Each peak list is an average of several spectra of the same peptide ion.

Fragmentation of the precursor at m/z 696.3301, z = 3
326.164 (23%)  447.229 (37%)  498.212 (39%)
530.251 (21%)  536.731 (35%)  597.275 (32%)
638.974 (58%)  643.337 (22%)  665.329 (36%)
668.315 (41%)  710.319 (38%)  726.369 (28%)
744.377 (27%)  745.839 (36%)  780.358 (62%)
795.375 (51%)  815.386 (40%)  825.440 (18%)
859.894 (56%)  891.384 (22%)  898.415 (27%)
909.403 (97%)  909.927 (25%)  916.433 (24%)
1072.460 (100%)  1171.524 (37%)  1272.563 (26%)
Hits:
* N[Deamidated]GPVEVAFTVYEDFAHYK, 99%
Mods: deamidation on N1
Monoisotopic mass: 2085.9684 Da
Residues whose order the peaks leave open: N1-G2, P3-V4, F14-A15, H16-K18
Peaks accounted for:
mz,ion
326.164,PVE internal
447.229,y3
498.212,b5
536.731,y8²⁺
597.275,b6
638.974,y16³⁺
643.337,PVEVAF internal
665.329,y5
668.315,b7
710.319,y11²⁺
745.839,y12²⁺
780.358,y6
795.375,y13²⁺
815.386,b8
859.894,y14²⁺
891.384,y7-H2O
898.415,b9-H2O
909.403,y7
916.433,b9
1072.460,y8
1171.524,y9
1272.563,y10

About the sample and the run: Sample: Zea mays. For these spectra the fragmentation method was CID.